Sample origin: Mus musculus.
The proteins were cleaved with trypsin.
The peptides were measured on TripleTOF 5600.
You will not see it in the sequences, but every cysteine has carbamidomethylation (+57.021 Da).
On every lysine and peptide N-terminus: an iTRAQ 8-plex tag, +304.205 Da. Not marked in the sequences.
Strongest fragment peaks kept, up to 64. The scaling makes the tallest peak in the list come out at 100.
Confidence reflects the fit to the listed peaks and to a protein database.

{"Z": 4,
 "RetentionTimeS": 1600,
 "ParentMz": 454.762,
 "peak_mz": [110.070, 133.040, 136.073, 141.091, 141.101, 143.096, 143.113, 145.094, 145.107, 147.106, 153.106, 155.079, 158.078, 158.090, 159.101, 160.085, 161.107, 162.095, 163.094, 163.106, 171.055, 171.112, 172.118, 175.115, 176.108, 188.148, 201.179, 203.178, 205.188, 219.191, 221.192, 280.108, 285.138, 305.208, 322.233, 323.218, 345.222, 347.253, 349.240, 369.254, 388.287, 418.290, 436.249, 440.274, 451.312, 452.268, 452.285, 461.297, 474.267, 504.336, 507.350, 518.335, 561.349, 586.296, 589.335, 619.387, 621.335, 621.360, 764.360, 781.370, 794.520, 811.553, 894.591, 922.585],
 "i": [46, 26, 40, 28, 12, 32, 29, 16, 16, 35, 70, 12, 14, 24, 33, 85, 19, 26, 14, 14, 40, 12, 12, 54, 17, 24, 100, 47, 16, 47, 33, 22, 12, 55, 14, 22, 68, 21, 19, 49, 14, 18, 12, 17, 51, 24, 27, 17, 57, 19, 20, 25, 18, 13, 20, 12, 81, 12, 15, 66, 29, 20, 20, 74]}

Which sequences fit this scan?
1. KGQLCFEGLR (99%)

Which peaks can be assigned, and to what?
ion	m/z
imm(C(cam))	133.040
y1-17	158.090
y1	175.115
intact tag	305.208
y3	345.222
b1^2+	369.254
y4	474.267
b4^2+	518.335
y5	621.335
y6	781.370
b2	794.520
a3	894.591
b3	922.585

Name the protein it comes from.
Plectin (Plec, Q9QXS1), residues 3113 to 3122.

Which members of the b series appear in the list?
b1, b2, b3 and b4.

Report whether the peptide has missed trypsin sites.
Missed after K1; count 1.

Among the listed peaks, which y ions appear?
y1, y3, y4, y5 and y6.